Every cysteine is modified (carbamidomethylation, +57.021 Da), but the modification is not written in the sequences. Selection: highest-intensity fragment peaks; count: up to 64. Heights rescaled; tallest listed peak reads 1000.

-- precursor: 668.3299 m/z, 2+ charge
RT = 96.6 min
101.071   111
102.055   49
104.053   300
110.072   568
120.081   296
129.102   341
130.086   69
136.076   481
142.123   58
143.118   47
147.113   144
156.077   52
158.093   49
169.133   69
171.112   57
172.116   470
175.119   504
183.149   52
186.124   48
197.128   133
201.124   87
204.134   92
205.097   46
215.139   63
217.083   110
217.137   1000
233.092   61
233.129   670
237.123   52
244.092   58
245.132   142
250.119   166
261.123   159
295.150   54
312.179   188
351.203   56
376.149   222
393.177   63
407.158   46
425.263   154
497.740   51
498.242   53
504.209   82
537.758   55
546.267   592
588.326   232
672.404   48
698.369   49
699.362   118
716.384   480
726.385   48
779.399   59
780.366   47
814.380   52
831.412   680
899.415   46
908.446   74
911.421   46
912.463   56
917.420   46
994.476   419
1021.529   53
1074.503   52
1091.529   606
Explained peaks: 175.12 = y1 +R | 312.18 = y2 +H | 425.26 = y3 +L | 588.33 = y4 +Y | 716.38 = y5 +Q | 831.41 = y6 +D | 994.48 = y7 +Y | 497.74 = y7++ | 1091.53 = y8 +P | 546.27 = y8++ | 245.13 = b2 +ML | 158.09 = y1-NH3 | 295.15 = y2-NH3 | 699.36 = y5-NH3 | 814.38 = y6-NH3 | 1074.50 = y8-NH3 | 537.76 = y8-NH3++ | 217.14 = a2 | 233.13 = internal-PY-CO | 244.09 = internal-DQ | 261.12 = internal-PY | 376.15 = internal-PYD | 407.16 = internal-YDQ | 504.21 = internal-PYDQ | 101.07 = immonium Q | 104.05 = immonium M | 110.07 = immonium H | 136.08 = immonium Y | 498.24 = y7++ isotope
Top candidate: MLPYDQYLHR 0.99
Chemical formula: C61H90N16O16S
Calculated monoisotopic mass: 1334.6441 Da
Share of listed intensity explained: 72%
Bond coverage: 8 of 9
From protein: Glucose-6-phosphate isomerase (GPI, P06744)
Neutral mass: 1334.645 Da

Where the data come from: The sample comes from Homo sapiens. Recorded for this sample: material: colon mucosa biopsy (sigmoid); clinical group: ulcerative colitis (non-inflamed tissue); method: nanoLC C18, Q Exactive Plus, positive DDA, label-free. Fragmentation: HCD.